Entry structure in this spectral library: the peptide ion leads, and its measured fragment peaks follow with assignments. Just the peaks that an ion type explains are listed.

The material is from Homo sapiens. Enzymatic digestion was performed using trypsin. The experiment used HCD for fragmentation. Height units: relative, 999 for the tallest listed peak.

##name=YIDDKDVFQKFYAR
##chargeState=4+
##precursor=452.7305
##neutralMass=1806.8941
ProductMz	Abund	Ion
101.072	28	imm. Q
112.088	24	imm. R-NH3
120.081	696	imm. F
136.076	999	imm. Y
158.093	27	y1-NH3
175.119	236	y1
244.131	21	int(DK)
246.156	56	y2
249.160	208	a2
276.134	28	int(FQ)
359.157	18	int(DDK)
409.217	175	y3
474.184	85	int(DDKD)
556.289	288	y4
684.381	149	y5
795.412	27	y6-NH3
812.440	66	y6
959.507	69	y7
Estimated confidence: confident, 99%

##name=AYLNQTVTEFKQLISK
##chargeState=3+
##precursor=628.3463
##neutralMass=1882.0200
ProductMz	Abund	Ion
101.071	72	imm. Q
102.055	31	imm. E
120.081	268	imm. F
129.103	353	y1-H2O
130.087	59	y1-NH3
136.076	999	imm. Y
147.113	83	y1
173.129	85	int(TV-CO)
183.113	54	int(TV-H2O)
201.123	54	int(TV)
207.113	656	a2
213.087	34	int(TE-H2O)
216.134	16	y2-H2O
228.135	73	int(LN)
231.097	35	int(TE)
234.145	171	y2
235.108	222	b2
242.150	28	int(QL)
243.109	104	int(NQ)
276.171	33	int(FK)
326.145	50	int(NQT-H2O)
344.156	28	int(NQT)
347.230	42	y3
355.233	30	int(QLI)
356.194	28	int(LNQ)
460.312	38	y4
483.329	26	int(KQLI)
547.318	15	y9^2+
571.346	30	y5-NH3
588.367	44	y5
702.903	24	y12-NH3^2+
716.469	24	y6
863.534	65	y7
992.570	36	y8
1093.625	94	y9
1192.681	30	y10
1293.721	15	y11
Estimated confidence: confident, 99%

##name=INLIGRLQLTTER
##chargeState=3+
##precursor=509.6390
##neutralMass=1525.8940
ProductMz	Abund	Ion
158.092	51	y1-NH3
175.119	371	y1
200.139	156	a2
211.108	159	b2-NH3
214.130	32	int(GR)
228.134	637	b2
287.135	29	y2-NH3
327.214	43	int(IGR)
341.219	143	b3
388.181	34	y3-NH3
405.209	59	y3
455.273	36	int(GRLQ)
506.256	126	y4
528.798	35	y9-NH3^2+
537.307	896	y9^2+
585.339	29	y10-NH3^2+
593.849	621	y10^2+
619.340	122	y5
641.387	28	y11-H2O^2+
641.876	39	y11-NH3^2+
650.391	999	y11^2+
698.413	34	y12-H2O^2+
698.902	131	y12-NH3^2+
707.412	630	y12^2+
730.375	28	y6-NH3
747.397	88	y6
860.483	125	y7
908.567	29	b8
1056.583	101	y9-NH3
Estimated confidence: confident, 99%